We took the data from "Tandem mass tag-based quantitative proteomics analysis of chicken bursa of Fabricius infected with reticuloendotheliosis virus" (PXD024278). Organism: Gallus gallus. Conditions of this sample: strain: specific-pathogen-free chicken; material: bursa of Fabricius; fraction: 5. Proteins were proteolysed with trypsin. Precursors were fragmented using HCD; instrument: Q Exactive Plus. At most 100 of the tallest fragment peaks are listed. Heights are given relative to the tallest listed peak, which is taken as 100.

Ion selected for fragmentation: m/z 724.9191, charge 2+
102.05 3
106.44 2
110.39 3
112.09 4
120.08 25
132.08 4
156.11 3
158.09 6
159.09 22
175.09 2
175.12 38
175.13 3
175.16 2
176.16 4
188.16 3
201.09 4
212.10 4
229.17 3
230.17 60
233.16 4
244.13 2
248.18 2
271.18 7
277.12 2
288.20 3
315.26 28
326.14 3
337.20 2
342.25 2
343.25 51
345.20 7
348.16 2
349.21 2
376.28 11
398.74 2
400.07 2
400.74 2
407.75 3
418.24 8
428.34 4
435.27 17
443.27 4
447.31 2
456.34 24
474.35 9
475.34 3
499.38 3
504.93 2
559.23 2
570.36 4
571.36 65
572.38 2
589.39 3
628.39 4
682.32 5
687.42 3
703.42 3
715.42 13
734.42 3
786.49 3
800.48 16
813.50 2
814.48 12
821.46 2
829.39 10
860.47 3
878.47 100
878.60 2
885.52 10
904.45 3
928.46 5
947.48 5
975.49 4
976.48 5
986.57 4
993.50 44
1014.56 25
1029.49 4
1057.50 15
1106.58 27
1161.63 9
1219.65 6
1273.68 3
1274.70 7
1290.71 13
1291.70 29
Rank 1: [TMT6plex]-LLN[Deamidated]GSVAEFLR, 0.99
Elemental formula: C63[13C]4H110N15[15N]O19 | Theoretical neutral mass: 1447.8238 Da | Mass error: -0.1 ppm | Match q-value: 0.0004 | From protein: Adenylyl cyclase-associated protein (CAP2, A0A8V0YFL6) | Protein positions: 96-106
Peaks accounted for: {"102.05": "Imm-E", "112.09": "Imm-R-17", "120.08": "Imm-F", "158.09": "y1-17", "175.12": "y1", "201.09": "internal AE", "230.17": "whole tag", "244.13": "internal GSV", "271.18": "y2-17", "277.12": "internal EF", "288.20": "y2", "315.26": "a1", "343.25": "b1", "418.24": "y3-17", "428.34": "a2", "435.27": "y3", "456.34": "b2", "571.36": "b3", "628.39": "b4", "687.42": "a5", "715.42": "b5", "734.42": "y6", "786.49": "a6", "814.48": "b6", "878.47": "y8", "885.52": "b7", "975.49": "y9-18", "986.57": "a8", "993.50": "y9", "1014.56": "b8", "1106.58": "y10", "1161.63": "b9"}